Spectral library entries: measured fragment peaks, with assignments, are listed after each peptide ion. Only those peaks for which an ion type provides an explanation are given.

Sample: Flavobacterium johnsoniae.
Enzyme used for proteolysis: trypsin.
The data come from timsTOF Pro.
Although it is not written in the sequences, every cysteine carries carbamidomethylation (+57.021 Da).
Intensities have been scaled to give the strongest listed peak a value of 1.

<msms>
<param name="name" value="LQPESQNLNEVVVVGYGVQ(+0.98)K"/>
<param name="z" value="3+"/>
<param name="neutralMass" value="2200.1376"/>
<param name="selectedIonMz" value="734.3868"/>
<m_z>242.148 377.179 432.248 468.244 652.330 683.340 751.390 780.349 850.462 910.468 949.532 971.484 971.992 980.513 1048.609 1153.539 1960.007</m_z>
<rel_int>0.201 0.102 0.232 0.084 1.000 0.107 0.834 0.104 0.753 0.107 0.563 0.096 0.312 0.367 0.284 0.156 0.776</rel_int>
<assignment>"b2" "internal-VGYG" "y4" "b4" "y6" "b6" "y7" "b7-NH3" "y8" "b8" "y9" "y18-H2O^2" "y18-NH3^2" "y18^2" "y10" "b10" "y18"</assignment>
</msms>
Probability correct: 95%

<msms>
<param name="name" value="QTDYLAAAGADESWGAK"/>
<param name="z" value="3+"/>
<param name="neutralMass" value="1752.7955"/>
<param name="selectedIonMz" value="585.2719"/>
<m_z>218.147 244.110 279.099 315.128 327.130 345.141 461.246 490.189 508.203 604.265 614.801 621.282 664.331 674.312 677.339 692.323 745.349 763.364 792.354 834.406 863.392 902.397 920.409 991.446 1062.479</m_z>
<rel_int>0.080 0.053 0.068 0.067 0.140 0.227 0.057 0.176 0.215 0.300 0.085 0.067 0.086 0.204 0.065 0.635 0.058 0.213 0.844 0.067 0.472 0.062 1.000 0.444 0.054</rel_int>
<assignment>"y2" "internal-WG" "internal-DY" "internal-AGAD" "b3-H2O" "b3" "y4" "b4-H2O" "b4" "b5-NH3" "y13-H2O^2" "b5" "a6" "b6-H2O" "y6" "b6" "b7-H2O" "b7" "y7" "b8" "y8" "y9-H2O" "y9" "y10" "y11"</assignment>
</msms>
Probability correct: 99%

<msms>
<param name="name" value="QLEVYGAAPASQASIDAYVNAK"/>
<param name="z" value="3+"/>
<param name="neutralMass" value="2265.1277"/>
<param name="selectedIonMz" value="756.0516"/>
<m_z>242.149 332.191 354.165 363.165 371.188 384.183 431.257 448.219 470.261 577.298 633.324 665.358 673.321 690.341 762.380 780.391 814.406 832.416 980.499 1051.540 1161.596 1268.628 1434.718</m_z>
<rel_int>0.144 0.108 0.241 0.080 0.198 0.121 0.121 0.091 0.235 0.091 0.129 0.323 0.142 0.431 0.125 0.931 0.101 0.582 1.000 0.375 0.065 0.067 0.636</rel_int>
<assignment>"b2" "y3" "b3-NH3" "internal-YGAA" "b3" "internal-PASQ" "y4" "internal-AYVN" "b4" "y5-NH3" "b5" "y6" "b6-NH3" "b6" "y7-H2O" "y7" "b8-H2O" "b8" "y9" "y10" "y11-H2O" "b13-H2O" "y14"</assignment>
</msms>
Probability correct: 98%